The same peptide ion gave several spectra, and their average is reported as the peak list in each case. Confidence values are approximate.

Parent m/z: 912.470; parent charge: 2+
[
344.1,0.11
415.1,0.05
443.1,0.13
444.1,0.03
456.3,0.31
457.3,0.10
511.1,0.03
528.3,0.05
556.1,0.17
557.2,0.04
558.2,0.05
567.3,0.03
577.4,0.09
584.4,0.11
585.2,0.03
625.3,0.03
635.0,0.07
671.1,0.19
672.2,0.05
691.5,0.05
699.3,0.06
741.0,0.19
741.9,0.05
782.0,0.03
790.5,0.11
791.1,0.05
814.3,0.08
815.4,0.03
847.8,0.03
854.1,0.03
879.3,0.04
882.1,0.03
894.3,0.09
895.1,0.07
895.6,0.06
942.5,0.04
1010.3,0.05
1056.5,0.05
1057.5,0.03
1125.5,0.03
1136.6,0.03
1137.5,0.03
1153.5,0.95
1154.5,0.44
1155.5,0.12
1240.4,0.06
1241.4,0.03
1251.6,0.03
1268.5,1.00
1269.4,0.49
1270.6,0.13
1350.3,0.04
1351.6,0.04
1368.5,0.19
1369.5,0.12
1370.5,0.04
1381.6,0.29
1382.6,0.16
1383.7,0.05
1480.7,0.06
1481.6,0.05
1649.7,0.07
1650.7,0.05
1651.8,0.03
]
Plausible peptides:
* MLVVIDPNQDDQPALR [secure, 99%]
Backbone bonds with an ion: 12 of 15 | Source protein: Universal stress protein E (uspE, P0AAC0) | Location: 7-22
Annotation: b3 344.1, a4 415.1, b4 443.1, b4 isotope 444.1, y4 456.3, y4 isotope 457.3, a5 528.3, b5 556.1, b5 isotope 557.2, y5-NH3 567.3, y10++ 577.4, y5 584.4, b6 671.1, b6 isotope 672.2, y6 699.3, y13++ 741.0, y14++ 790.5, y7 814.3, y7 isotope 815.4, y8 942.5, b9 1010.3, y9 1056.5, y9 isotope 1057.5, b10 1125.5, y10 1153.5, y10 isotope 1154.5, b11 1240.4, b11 isotope 1241.4, y11 1268.5, y11 isotope 1269.4, b12-NH3 1351.6, b12 1368.5, b12 isotope 1369.5, y12 1381.6, y12 isotope 1382.6, y13 1480.7, y13 isotope 1481.6, b15 1649.7, b15 isotope 1650.7

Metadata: The material is from Escherichia coli. Fragmentation technique: CID. MS2 resolution: low (0.5 m/z tolerance).